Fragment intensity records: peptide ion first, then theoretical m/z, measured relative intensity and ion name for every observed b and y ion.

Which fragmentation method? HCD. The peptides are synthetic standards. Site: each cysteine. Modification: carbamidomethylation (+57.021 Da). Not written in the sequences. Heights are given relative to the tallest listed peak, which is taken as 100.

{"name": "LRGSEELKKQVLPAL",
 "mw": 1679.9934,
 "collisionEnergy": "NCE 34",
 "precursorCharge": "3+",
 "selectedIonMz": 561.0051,
 "mz": [132.102, 203.139, 270.192, 272.148, 300.192, 336.669, 393.211, 413.276, 414.246, 457.259, 521.306, 543.289, 585.336, 634.385, 634.870, 672.331, 691.412, 739.938, 775.457, 784.462, 785.415, 913.510, 1041.605, 1169.664],
 "RelativeIntensity": [25, 12, 5, 2, 90, 4, 3, 5, 18, 1, 10, 20, 23, 4, 38, 55, 100, 2, 22, 2, 26, 18, 5, 2],
 "ann": ["y1", "y2", "b2", "b5++", "y3", "b6++", "b7++", "y4", "b4", "b8++", "b9++", "b5", "b10++", "y11++", "b11++", "b6", "b12++", "b13++", "b14++", "y14++", "b7", "b8", "b9", "b10"]}

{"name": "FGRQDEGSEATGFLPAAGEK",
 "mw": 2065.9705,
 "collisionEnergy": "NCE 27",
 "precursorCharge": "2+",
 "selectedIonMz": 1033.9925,
 "mz": [333.177, 404.214, 572.304, 604.284, 685.388, 733.326, 889.478, 960.940, 1061.563, 1178.507, 1235.529, 1334.659, 1382.597, 1463.701, 1495.681, 1734.808],
 "RelativeIntensity": [16, 23, 100, 19, 24, 8, 9, 11, 10, 6, 7, 10, 21, 13, 87, 12],
 "ann": ["y3", "y4", "y6", "b5", "y7", "b6", "y9", "b19++", "y11", "b11", "b12", "y14", "b13", "y15", "b14", "b17"]}

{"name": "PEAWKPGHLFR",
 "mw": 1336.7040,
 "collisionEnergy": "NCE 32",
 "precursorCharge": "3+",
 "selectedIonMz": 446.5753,
 "mz": [175.119, 227.103, 286.669, 298.140, 315.180, 322.187, 355.187, 363.706, 427.753, 435.271, 452.227, 484.219, 520.793, 556.312, 572.330, 612.314, 620.833, 629.352, 709.367, 726.405, 854.500, 1040.579],
 "RelativeIntensity": [12, 21, 8, 13, 12, 6, 2, 18, 16, 10, 2, 3, 3, 14, 6, 8, 17, 10, 3, 100, 8, 2],
 "ann": ["y1", "b2", "y4++", "b3", "y5++", "y2", "b6++", "y6++", "y7++", "y3", "b8++", "b4", "y8++", "y9++", "y4", "b5", "y10++", "y5", "b6", "y6", "y7", "y8"]}

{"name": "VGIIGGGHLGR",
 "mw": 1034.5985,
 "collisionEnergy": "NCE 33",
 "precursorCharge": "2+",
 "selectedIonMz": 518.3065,
 "mz": [157.097, 175.119, 232.140, 270.181, 327.178, 345.224, 383.720, 440.262, 468.772, 482.283, 539.305, 596.326, 653.348, 766.432, 879.516, 936.537],
 "RelativeIntensity": [3, 9, 22, 24, 8, 3, 25, 3, 8, 2, 4, 17, 100, 45, 2, 7],
 "ann": ["b2", "y1", "y2", "b3", "y7++", "y3", "y8++", "y9++", "y10++", "y4", "y5", "y6", "y7", "y8", "y9", "y10"]}

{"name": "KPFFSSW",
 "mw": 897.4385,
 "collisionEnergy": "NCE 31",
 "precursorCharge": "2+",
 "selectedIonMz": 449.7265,
 "mz": [205.097, 226.155, 292.129, 373.223, 379.161, 520.292, 607.324, 673.298, 694.356, 770.351],
 "RelativeIntensity": [100, 30, 32, 16, 4, 31, 18, 2, 46, 5],
 "ann": ["y1", "b2", "y2", "b3", "y3", "b4", "b5", "y5", "b6", "y6"]}

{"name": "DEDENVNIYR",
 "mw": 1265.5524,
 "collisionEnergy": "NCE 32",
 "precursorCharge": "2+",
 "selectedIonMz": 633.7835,
 "mz": [175.119, 245.077, 338.182, 360.104, 451.266, 489.146, 565.309, 576.270, 603.189, 664.378, 702.258, 778.421, 816.301, 907.463, 929.385, 1022.490],
 "RelativeIntensity": [29, 75, 51, 34, 24, 8, 100, 5, 7, 48, 7, 75, 1, 43, 1, 87],
 "ann": ["y1", "b2", "y2", "b3", "y3", "b4", "y4", "y9++", "b5", "y5", "b6", "y6", "b7", "y7", "b8", "y8"]}

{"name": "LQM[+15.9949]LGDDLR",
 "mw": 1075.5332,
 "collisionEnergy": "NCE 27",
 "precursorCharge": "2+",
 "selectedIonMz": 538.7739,
 "mz": [175.119, 242.150, 288.203, 344.685, 389.185, 403.230, 418.203, 482.232, 502.269, 518.257, 559.291, 575.278, 674.318, 688.362, 789.345, 835.398, 902.429, 963.456],
 "RelativeIntensity": [5, 70, 53, 1, 25, 9, 11, 24, 6, 6, 1, 52, 1, 44, 4, 100, 1, 2],
 "ann": ["y1", "b2", "y2", "y6++", "b3", "y3", "y7++", "y8++", "b4", "y4", "b5", "y5", "b6", "y6", "b7", "y7", "b8", "y8"]}